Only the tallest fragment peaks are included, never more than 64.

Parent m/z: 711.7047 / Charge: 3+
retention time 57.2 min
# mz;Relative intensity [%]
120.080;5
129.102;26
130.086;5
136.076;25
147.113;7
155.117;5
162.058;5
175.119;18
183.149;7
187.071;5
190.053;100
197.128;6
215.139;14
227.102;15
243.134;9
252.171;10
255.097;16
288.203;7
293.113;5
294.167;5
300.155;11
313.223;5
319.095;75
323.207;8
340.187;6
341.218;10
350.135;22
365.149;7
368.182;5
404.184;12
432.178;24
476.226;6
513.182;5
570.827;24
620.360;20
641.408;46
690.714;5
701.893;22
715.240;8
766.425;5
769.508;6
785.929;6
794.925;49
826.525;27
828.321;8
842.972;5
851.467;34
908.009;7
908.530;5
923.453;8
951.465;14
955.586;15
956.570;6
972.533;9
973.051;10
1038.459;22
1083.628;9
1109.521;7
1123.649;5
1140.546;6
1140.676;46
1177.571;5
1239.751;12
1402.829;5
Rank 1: [Acetyl]-M[Oxidation]ELLGEYVGQEGKPQKLR
Certainty: 99%
PTMs: acetylation on the N-terminus and oxidation on M1; Molecular formula: C93H153N25O30S; Calculated monoisotopic mass: 2132.0936 Da; Mass error: -0.6 ppm; Matched intensity: 65%; Taxon: Homo sapiens; Precursor neutral mass: 2132.092 Da; Order not fixed by the main ion series: G5-E6, Q10-E11, P14-K16
Ion assignments: 136.076 imm. Y, 162.058 a1, 175.119 y1, 187.071 GE internal, 190.053 b1, 215.139 EL-CO internal, 243.134 EL internal, 255.097 b2-CH4SO, 288.203 y2, 293.113 EY internal, 300.155 LGE internal, 319.095 b2, 350.135 GEY internal, 368.182 b3-CH4SO, 404.184 a3, 432.178 b3, 570.827 y10(2+), 620.360 y11(2+), 641.408 y5, 701.893 y12(2+), 769.508 y6, 794.925 y14(2+), 826.525 y7, 851.467 y15(2+), 908.009 y16(2+), 923.453 b16(2+), 972.533 y17(2+), 1083.628 y9

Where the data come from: The sample derives from Homo sapiens. Sample details: clinical group: histologically normal; time: fetal; material: gut; extract: basic reversed-phase peptide fractionation; method: basic reversed-phase fractionation, LTQ Orbitrap Elite; fraction: 17. Proteins were cut into peptides with trypsin. How were the ions fragmented? By HCD.